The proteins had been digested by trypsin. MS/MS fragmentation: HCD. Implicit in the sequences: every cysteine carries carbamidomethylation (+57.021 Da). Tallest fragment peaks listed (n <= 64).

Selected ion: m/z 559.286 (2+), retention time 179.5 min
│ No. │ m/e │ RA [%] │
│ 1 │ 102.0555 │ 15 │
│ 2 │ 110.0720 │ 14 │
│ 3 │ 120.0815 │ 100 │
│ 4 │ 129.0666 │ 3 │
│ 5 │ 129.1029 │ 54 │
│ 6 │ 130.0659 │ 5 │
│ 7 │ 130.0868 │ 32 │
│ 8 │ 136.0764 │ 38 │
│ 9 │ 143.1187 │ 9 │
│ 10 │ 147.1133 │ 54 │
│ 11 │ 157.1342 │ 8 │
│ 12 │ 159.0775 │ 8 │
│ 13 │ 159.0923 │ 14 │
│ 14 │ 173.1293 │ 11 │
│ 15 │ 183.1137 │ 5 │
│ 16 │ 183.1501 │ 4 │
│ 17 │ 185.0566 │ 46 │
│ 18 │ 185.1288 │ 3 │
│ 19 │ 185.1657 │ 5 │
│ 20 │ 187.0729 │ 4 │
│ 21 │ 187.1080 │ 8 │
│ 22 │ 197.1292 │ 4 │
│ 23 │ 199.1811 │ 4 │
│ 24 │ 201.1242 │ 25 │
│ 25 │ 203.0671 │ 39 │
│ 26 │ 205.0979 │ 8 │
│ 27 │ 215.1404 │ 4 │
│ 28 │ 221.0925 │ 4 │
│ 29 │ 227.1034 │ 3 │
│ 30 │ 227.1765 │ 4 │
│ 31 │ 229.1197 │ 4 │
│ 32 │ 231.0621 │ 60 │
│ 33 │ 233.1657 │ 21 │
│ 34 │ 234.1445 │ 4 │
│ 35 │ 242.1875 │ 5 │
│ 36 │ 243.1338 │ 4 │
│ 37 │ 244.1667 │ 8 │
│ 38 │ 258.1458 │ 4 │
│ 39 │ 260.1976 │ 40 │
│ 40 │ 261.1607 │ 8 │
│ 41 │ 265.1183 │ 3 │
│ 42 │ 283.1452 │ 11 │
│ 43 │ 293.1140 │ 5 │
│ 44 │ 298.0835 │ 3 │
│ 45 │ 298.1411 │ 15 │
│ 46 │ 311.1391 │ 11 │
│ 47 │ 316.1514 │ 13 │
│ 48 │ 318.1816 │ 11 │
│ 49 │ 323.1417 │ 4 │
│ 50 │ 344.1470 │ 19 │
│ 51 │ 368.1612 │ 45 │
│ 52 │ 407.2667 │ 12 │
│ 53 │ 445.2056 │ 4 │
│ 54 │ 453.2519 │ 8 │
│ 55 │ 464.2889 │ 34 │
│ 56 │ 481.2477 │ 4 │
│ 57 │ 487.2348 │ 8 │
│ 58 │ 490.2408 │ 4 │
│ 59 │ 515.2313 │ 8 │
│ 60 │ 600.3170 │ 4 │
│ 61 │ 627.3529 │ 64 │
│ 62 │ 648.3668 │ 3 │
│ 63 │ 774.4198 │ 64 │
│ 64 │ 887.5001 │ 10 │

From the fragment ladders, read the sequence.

Precursor (2+) at m/z 559.286: neutral mass 1116.557 Da.

The y series is read from the C-terminus and starts from water plus a proton (19.018):
y1 147.1133: +128.0955 = K
y2 260.1976: +113.0843 = L/I
y3 407.2667: +147.0691 = F
y4 464.2889: +57.0222 = G
y5 627.3529: +163.0640 = Y
y6 774.4198: +147.0669 = F
y7 887.5001: +113.0803 = L/I
End of the y ladder to MH+: 230.06 = perhaps D + D

b ions in order from the N-terminus, measured from a proton (1.007):
b2 231.0621: +230.0548 = perhaps D + D
b3 344.1470: +113.0849 = L/I

What the steps support is {230.0548}LFYGFLK; they leave the rest open. Read L as L or I.

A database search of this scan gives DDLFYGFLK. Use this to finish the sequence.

230.0548 = DD (calculated 230.054)
The whole peptide comes to 1116.549 Da, against 1116.557 measured.

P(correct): 99%
Labelled peaks: imm(F) 120.08 | y1-H2O 129.10 | y1-NH3 130.09 | imm(Y) 136.08 | y1 147.11 | internal DL-CO 201.12 | a2 203.07 | internal GF 205.10 | internal YG 221.09 | internal DL 229.12 | b2 231.06 | internal LF-CO 233.17 | y2-H2O 242.19 | y2 260.20 | internal LF 261.16 | internal FY-CO 283.15 | internal FY 311.14 | a3 316.15 | internal GFL 318.18 | b3 344.15 | internal FYG 368.16 | y3 407.27 | y4 464.29 | internal LFYG 481.25 | internal FYGF 515.23 | y5 627.35 | y6 774.42 | y7 887.50